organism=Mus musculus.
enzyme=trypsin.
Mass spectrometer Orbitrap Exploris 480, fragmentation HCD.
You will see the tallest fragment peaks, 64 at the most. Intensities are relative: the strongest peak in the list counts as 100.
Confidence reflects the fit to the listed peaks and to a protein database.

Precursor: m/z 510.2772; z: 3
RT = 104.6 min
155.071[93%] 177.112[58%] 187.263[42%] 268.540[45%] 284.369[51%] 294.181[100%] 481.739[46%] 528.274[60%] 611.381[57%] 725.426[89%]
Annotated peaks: 294.181 -> y(2), 725.426 -> b(6), 528.274 -> y(4), 611.381 -> b(5)
Best match: LIRVENFEAYFK
Confidence in the match: 90%
Molecular formula: C73H109N17O19; Error: +0.8 ppm; Share of listed intensity explained: 48%; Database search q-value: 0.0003; Order not shown by the fragments: L1-E5, F7-E8, A9-Y10, F11-K12